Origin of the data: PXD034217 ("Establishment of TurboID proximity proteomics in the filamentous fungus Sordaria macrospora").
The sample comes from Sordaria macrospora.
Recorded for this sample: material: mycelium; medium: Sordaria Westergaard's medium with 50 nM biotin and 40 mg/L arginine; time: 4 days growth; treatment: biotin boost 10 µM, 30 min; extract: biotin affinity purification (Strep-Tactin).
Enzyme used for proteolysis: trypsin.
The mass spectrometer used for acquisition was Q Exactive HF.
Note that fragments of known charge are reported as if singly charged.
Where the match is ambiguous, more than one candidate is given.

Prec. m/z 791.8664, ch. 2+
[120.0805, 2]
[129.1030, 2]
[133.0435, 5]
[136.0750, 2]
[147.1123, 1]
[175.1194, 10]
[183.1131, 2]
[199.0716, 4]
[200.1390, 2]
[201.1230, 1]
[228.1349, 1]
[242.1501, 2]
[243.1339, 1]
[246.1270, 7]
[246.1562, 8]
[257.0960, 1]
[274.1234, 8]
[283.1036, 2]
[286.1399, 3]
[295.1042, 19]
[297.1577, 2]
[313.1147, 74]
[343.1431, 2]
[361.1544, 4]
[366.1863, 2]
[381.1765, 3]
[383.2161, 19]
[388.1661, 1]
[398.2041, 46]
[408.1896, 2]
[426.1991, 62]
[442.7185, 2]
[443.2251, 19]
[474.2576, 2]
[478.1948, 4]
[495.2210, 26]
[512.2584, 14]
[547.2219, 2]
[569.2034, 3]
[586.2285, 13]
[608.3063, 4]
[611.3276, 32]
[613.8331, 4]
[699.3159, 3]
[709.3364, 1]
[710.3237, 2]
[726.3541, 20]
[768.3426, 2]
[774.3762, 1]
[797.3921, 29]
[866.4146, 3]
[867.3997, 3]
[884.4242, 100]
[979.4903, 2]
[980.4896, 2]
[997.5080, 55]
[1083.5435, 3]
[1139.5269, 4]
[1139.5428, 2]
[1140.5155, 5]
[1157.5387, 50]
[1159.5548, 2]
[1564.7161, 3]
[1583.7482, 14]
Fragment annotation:
| m/z | ion |
|---|---|
| 133.0435 | C(cam) immonium |
| 175.1194 | y1 |
| 183.1131 | LS-H2O internal |
| 199.0716 | b2 |
| 200.1390 | NL-CO internal |
| 201.1230 | LS internal |
| 228.1349 | NL internal |
| 246.1270 | LC(+57.02)-CO internal |
| 246.1562 | y2 |
| 274.1234 | LC(+57.02) internal |
| 286.1399 | ADV internal |
| 295.1042 | b3-H2O |
| 313.1147 | b3 |
| 343.1431 | C(+57.02)LS-H2O internal |
| 361.1544 | C(+57.02)LS internal |
| 366.1863 | y3-NH3 |
| 383.2161 | y3 |
| 388.1661 | NLC(+57.02) internal |
| 398.2041 | a4 |
| 408.1896 | b4-H2O |
| 426.1991 | b4 |
| 442.7185 | y8²⁺ |
| 512.2584 | y4 |
| 569.2034 | b5-NH3 |
| 586.2285 | b5 |
| 611.3276 | y5 |
| 699.3159 | b6 |
| 726.3541 | y6 |
| 768.3426 | b7-H2O |
| 797.3921 | y7 |
| 866.4146 | y8-H2O |
| 867.3997 | y8-NH3 |
| 884.4242 | y8 |
| 979.4903 | y9-H2O |
| 980.4896 | y9-NH3 |
| 997.5080 | y9 |
| 1139.5269 | y10-H2O |
| 1140.5155 | y10-NH3 |
| 1157.5387 | y10 |
Leading candidate: (-17.03)-QSNLC(+57.02)LSADVEHAR (firm)
PTMs: cyclisation to pyroglutamate on the N-terminus and carbamidomethylation on C5 | Backbone bonds with an ion: 12 of 13 | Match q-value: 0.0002 | Species: Sordaria macrospora